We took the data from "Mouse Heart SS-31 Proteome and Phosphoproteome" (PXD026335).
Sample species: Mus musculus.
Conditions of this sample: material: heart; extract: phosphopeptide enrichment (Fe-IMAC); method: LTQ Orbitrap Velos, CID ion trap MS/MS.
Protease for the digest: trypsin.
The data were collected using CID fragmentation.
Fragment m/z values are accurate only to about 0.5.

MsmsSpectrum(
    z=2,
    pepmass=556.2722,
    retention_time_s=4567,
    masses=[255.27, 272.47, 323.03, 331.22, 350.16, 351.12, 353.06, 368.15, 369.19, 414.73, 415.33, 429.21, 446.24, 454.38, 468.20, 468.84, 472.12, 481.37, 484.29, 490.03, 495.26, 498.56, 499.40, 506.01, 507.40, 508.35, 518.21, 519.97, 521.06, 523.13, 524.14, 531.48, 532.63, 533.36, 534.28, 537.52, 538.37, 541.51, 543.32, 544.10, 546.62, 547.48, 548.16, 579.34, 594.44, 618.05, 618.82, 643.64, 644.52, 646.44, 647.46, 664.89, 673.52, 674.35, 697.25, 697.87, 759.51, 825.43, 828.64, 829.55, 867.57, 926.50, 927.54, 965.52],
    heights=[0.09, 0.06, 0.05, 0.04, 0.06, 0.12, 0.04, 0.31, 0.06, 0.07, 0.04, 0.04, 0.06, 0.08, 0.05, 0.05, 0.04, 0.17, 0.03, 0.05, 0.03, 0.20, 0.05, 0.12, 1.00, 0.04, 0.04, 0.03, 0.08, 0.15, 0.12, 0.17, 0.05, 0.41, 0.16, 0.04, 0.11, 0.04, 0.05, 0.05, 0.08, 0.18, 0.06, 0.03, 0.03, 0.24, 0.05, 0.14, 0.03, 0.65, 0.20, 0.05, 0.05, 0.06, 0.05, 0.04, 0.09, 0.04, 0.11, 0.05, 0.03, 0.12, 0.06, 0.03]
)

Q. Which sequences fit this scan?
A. ANS(ph)IISDALK
Estimated confidence: 99%
Could also be: none close

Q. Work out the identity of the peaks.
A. 331.22 is y3 +ALK, 446.24 is y4 +D, 533.36 is y5 +S, 646.44 is y6 +I, 759.51 is y7 +I, 926.50 is y8 +S(ph), 521.06 is y9++ +N, 353.06 is b3 +ANS(ph), 579.34 is b5 +II, 965.52 is b9, 429.21 is y4-NH3, 828.64 is y8-H3PO4, 255.27 is b3-H3PO4, 368.15 is b4-H3PO4, 481.37 is b5-H3PO4, 867.57 is b9-H3PO4, 507.40 is precursor-H3PO4++, 547.48 is precursor-H2O++, 369.19 is b4-H3PO4 13C, 534.28 is y5 13C, 647.46 is y6 13C, 829.55 is y8-H3PO4 13C, 927.54 is y8 13C

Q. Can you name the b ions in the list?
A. b3, b5 and b9.

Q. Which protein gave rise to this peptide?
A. cDNA sequence BC023105 (BC023105, Q8R5A7), residues 55 to 64.

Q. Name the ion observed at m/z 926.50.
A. The peak at m/z 926.50 is y8: the last 8 residues (SIISDALK), charge 1+.